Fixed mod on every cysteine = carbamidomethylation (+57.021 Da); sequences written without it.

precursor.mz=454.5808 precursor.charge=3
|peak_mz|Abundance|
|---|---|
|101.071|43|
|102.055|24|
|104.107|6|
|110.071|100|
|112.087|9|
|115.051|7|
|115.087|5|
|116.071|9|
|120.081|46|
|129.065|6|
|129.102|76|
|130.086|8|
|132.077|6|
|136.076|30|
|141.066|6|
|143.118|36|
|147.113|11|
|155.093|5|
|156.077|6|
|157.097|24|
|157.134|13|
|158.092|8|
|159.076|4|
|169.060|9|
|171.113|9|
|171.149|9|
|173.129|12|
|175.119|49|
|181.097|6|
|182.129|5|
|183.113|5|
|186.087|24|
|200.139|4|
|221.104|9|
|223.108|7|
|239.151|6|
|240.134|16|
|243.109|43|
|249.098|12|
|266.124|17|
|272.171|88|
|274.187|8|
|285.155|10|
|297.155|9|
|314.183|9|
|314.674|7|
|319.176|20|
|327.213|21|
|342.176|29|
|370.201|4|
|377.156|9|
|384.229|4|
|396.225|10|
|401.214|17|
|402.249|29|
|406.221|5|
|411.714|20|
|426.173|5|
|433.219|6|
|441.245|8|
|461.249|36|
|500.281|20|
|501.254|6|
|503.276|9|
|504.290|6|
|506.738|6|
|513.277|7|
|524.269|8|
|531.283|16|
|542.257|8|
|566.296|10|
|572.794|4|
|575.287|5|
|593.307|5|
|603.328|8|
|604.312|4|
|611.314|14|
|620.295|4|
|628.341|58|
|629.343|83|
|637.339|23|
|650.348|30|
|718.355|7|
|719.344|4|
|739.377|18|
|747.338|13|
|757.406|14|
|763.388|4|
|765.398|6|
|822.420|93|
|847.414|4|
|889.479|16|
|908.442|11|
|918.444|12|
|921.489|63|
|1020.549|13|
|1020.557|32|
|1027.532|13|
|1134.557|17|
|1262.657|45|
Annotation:
ion	m/z
y(1)	175.119
y(2)	272.171
y(3)	401.214
y(4)	500.281
y(5)	637.339
y(5)++	319.176
y(6)	765.398
y(7)	822.420
y(7)++	411.714
y(8)	921.489
y(8)++	461.249
y(9)	1020.557
y(11)++	603.328
y(12)	1262.657
b(2)	157.097
b(4)	342.176
b(5)	441.245
y(1)-NH3	158.092
y(10)-NH3++	566.296
a(2)	129.102
a(4)	314.183
internal-GG	115.051
internal-GQ	186.087
internal-GGQ	243.109
internal-QH	266.124
internal-GQV	285.155
immonium Q	101.071
immonium E	102.055
immonium H	110.071
immonium R-NH3	112.087
Possible identities:
#1 VGGQVVGQHVEPR (prob. 0.99)
Monoisotopic mass: 1360.7211 Da
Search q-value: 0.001
Specificity: one end was not made by the enzyme
Order taken from the database: G3-Q4

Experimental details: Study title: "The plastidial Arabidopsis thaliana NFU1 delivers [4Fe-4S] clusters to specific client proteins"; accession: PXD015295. Organism(s): Arabidopsis thaliana. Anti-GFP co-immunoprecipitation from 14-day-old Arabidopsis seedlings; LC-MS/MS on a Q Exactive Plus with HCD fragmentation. Recorded for this sample: material: seedlings; time: 14 days; extract: anti-GFP co-immunoprecipitate. Digestion protease: trypsin. Charge deconvolution was applied to those fragments whose charge was readable.